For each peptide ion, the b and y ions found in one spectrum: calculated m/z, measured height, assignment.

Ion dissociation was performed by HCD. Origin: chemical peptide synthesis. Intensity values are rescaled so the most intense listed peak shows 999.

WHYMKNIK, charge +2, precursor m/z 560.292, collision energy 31
147.113 / 265 (y1)
260.197 / 78 (y2)
324.146 / 937 (b2)
374.240 / 109 (y3)
467.252 / 812 (y7^2)
487.209 / 156 (b3)
502.335 / 78 (y4)
618.249 / 47 (b4)
633.375 / 187 (y5)
746.344 / 47 (b5)
796.439 / 999 (y6)
860.387 / 31 (b6)
933.497 / 125 (y7)
973.471 / 78 (b7)

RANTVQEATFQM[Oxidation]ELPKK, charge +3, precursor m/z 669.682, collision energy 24
147.113 / 40 (y1)
271.656 / 10 (b5^2)
335.685 / 20 (b6^2)
372.261 / 110 (y3)
400.206 / 50 (b7^2)
435.725 / 30 (b8^2)
443.236 / 20 (b4)
445.244 / 20 (y7^2)
485.345 / 20 (y4)
486.249 / 40 (b9^2)
518.778 / 30 (y8^2)
542.305 / 60 (b5)
569.302 / 50 (y9^2)
604.821 / 20 (y10^2)
670.363 / 999 (b6)
697.330 / 20 (b12^2)
761.423 / 30 (y6)
761.851 / 40 (b13^2)
799.406 / 50 (b7)
818.393 / 10 (b14^2)
870.443 / 40 (b8)
889.481 / 40 (y7)
971.490 / 40 (b9)
1036.550 / 50 (y8)
1118.559 / 20 (b10)
1137.597 / 40 (y9)

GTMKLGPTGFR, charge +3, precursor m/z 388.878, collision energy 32
159.076 / 260 (b2)
175.119 / 370 (y1)
289.158 / 120 (y5^2)
322.187 / 120 (y2)
379.209 / 719 (y3)
418.212 / 20 (b4)
438.259 / 230 (y8^2)
480.257 / 689 (y4)
503.779 / 50 (y9^2)
531.296 / 50 (b5)
577.309 / 300 (y5)
588.317 / 200 (b6)
634.331 / 929 (y6)
747.415 / 999 (y7)
875.510 / 70 (y8)